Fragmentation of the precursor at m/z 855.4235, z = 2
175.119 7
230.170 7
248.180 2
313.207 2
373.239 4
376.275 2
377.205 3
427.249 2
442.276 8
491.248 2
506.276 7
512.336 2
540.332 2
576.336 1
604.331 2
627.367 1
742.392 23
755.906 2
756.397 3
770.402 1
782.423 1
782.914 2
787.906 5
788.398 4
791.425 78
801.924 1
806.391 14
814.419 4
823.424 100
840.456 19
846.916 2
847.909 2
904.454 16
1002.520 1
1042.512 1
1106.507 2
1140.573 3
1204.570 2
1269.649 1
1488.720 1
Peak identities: 175.119 = y1 +R; 506.276 = y4 +M(+15.99)LA; 904.454 = y8; 1106.507 = y10 +SD; 377.205 = b1 +(+229.16)-M(+15.99); 491.248 = b2 +N; 604.331 = b3 +I; 806.391 = b5 +SD; 1002.520 = b7 +PV; 1204.570 = b9 +SD; 442.276 = y4-CH4SO; 840.456 = y8-CH4SO; 1042.512 = y10-CH4SO; 1269.649 = y12-CH4SO; 427.249 = b2-CH4SO; 540.332 = b3-CH4SO; 627.367 = b4-CH4SO; 742.392 = b5-CH4SO; 1140.573 = b9-CH4SO; 576.336 = a3; 823.424 = prec-CH4SO++; 846.916 = prec-NH3++; 230.170 = whole tag
ID: (+229.16)-M(+15.99)NISDPVSDM(+15.99)LAR (prob. 99%)
Matched intensity: 66%
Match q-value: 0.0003
Protein's organism: Oceanidesulfovibrio marinus
Observed mass: 1708.832 Da

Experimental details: The sample was sourced from Oceanidesulfovibrio marinus. Sample details: run type: fraction series; strain: CS1; material: cells. Digestion: trypsin. Acquired on Q Exactive Plus with HCD.